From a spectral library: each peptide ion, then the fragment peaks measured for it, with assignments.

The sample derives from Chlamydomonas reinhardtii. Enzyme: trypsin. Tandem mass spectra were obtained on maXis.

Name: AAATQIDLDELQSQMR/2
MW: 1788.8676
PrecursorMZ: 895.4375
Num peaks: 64
43.212 34
129.101 39
136.077 37
143.082 63 b2
175.120 61 y1
178.052 35
197.132 47
201.121 85
210.025 70
212.038 32
214.147 41
215.139 33
227.100 36
230.115 77
265.121 32
283.139 35
289.133 32 y2-NH3
297.153 64 b4-H2O
301.145 38
309.118 29
309.182 68
315.167 32 b4
341.142 44
343.199 32 internal-TQI
354.177 37
360.194 34
363.168 33
372.180 58
382.143 30
386.151 31
394.167 48
399.189 36
407.230 34
418.214 31
434.216 33 y3
444.215 65
462.237 33
492.213 41
521.262 69
546.263 32
568.122 65
569.124 98
600.314 32
602.330 33
649.310 58 y5
677.142 32
748.371 30
762.380 44 y6
763.396 48
816.725 44
876.470 39
877.462 35
887.427 42
891.445 67 y7
892.427 70
892.756 72
899.500 77
1006.460 100 y8
1119.553 46 y9
1174.599 41
1234.566 99 y10
1347.656 46 y11
1348.650 54 y11 13C
1476.760 31
How sure: near certain, 99%

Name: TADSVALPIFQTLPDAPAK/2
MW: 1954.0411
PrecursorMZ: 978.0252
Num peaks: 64
173.091 15 b2
183.148 19
210.030 14
211.138 20
231.111 12
284.118 13
286.169 10
288.119 28 b3
302.530 11
315.200 31 y3
325.232 12
357.141 18 b4-H2O
358.139 10
374.171 10
375.144 14 b4
375.236 9
381.164 10
383.190 14
384.178 11
386.240 26 y4
399.187 16
410.200 9
411.166 9
426.199 10
438.196 25
446.196 13
456.211 29 b5-H2O
472.263 12
482.225 9
486.249 14
487.266 12
499.251 14
499.285 11
507.279 13
509.229 20
525.263 10
527.241 38 b6-H2O
528.257 10
545.251 34 b6
559.264 17
569.305 23
571.303 13
580.315 21
598.316 90 y6
599.373 9
608.310 9
622.334 9
628.379 12
640.326 12 b7-H2O
649.352 21 y12++
658.332 17 b7
660.340 13
682.383 12
700.410 13
731.372 13
731.449 9
812.446 16 y8
940.510 17 y9
1087.569 16 y10
1200.649 11 y11
1297.707 98 y12
1298.703 100 y12 13C
1410.787 28 y13
1481.826 24 y14
How sure: near certain, 99%

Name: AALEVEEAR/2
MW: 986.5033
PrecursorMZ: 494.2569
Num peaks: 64
62.021 9
110.090 9
118.147 10
129.102 15
129.471 10
143.746 16
159.076 12
163.247 10
175.117 16 y1
179.315 9
201.124 9
210.026 67
211.008 23
212.040 14
215.139 10
229.128 13 y2-NH3
230.376 11
231.096 9
240.128 14
241.084 12
242.152 12
243.132 25
243.154 13
246.153 34 y2
254.117 14
256.168 23 b3
256.187 13
258.141 10
266.323 9
269.123 15
286.140 11
330.125 13
342.200 14 internal-LEV
344.001 10
348.160 15
358.157 16
366.854 10
366.913 9
382.204 13
384.948 10
432.261 9
438.244 11
462.253 10
486.224 13 y4-H2O
504.241 47 y4
518.029 10
532.255 9
540.267 9
566.794 30
570.810 12
574.984 11
590.304 13
603.310 100 y5
641.443 13
714.326 21
732.337 38
733.394 13
763.417 34
845.445 27 y7
846.434 9
870.411 12
916.460 10 y8
1556.959 10
2088.972 9
How sure: near certain, 99%

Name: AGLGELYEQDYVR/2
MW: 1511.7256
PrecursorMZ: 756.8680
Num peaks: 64
43.173 27
129.101 37
136.078 67 immonium Y
158.095 36 y1-NH3
169.097 31
170.059 27
171.113 36
172.114 37
175.119 56 y1
187.070 32
197.130 55
200.104 36
207.115 27
210.028 54
213.086 28
225.042 26
252.164 39
253.116 38
265.158 30
298.180 27
300.152 31
308.158 30
309.138 29
309.179 51
311.174 25
313.158 32
318.238 30
344.122 27
358.181 27
384.301 31
395.073 46
400.220 27
413.090 58
423.165 29
423.197 28
429.092 50
437.252 84 y3
472.220 30
496.279 33
507.225 32
536.201 30 internal-YEQD
542.295 30
542.321 45
553.260 30
586.410 51
624.316 33
666.274 29
678.365 37
680.336 35 y5
700.892 29
730.394 26
749.406 34
759.356 100
759.443 35
809.373 52 y6
811.378 30
857.460 27
972.201 26
972.453 93 y7
973.439 64
1085.527 69 y8
1143.594 29
1271.597 61 y10
1272.773 27
How sure: near certain, 99%

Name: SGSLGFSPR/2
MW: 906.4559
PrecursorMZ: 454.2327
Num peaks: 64
45.542 3
70.860 3
76.503 3
81.574 3
90.245 3
99.727 3
121.601 3
143.512 3
145.059 5 b2
148.894 3
150.024 3
151.297 3
155.119 5
158.093 3 y1-NH3
164.422 3
169.137 3
172.113 3
173.128 15
173.148 3
175.118 5 y1
183.111 5
187.536 3
195.121 5
199.722 4
201.119 3
201.136 4
210.028 3
214.084 8 b3-H2O
217.121 3
219.117 3
232.097 21
232.978 3
240.130 3
245.129 5 y4-NH3++
250.839 3
252.133 3
253.098 3
255.143 26 y2-NH3
258.108 3
299.173 3
342.177 5 y3-NH3
359.201 11 y3
360.240 3
366.183 3
373.197 3 y7-H2O++
403.991 3
409.181 3
412.251 8
414.201 3
468.219 3
506.268 24 y4
507.283 9
532.268 5
563.288 100 y5
563.372 10
564.454 3
573.266 4
615.319 3
676.380 18 y6
711.386 4
741.434 3
764.413 3
820.421 3 y8
2069.792 3
How sure: near certain, 99%

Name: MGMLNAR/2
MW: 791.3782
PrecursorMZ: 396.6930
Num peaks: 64
42.167 29
43.857 39
50.023 32
50.579 37
51.845 29
75.504 35
81.498 36
91.450 28
93.531 31
141.103 88
153.093 28
154.356 76
158.094 50 y1-NH3
163.071 35
167.943 33
168.922 31
169.061 33
171.125 31
173.048 34
173.129 52
175.119 91 y1
176.116 37
177.514 32
179.608 31
182.195 34
189.070 51 b2
193.062 33
201.862 31
205.957 30
210.021 100
216.376 31
218.122 38
222.265 35
227.070 31
237.650 30
242.491 35
251.021 31
251.941 44
257.124 28
260.007 34
264.941 29
265.065 28
265.960 79
266.957 35
267.034 31
267.962 88
269.957 49
288.202 54
301.156 28
322.019 30
327.269 32
332.728 35
343.174 68 y3-NH3
345.216 32
351.961 30
359.030 41
375.127 30
381.278 31
387.723 39
474.095 33
494.759 30
590.303 31
604.328 93 y5
661.339 80 y6
How sure: very likely, 85%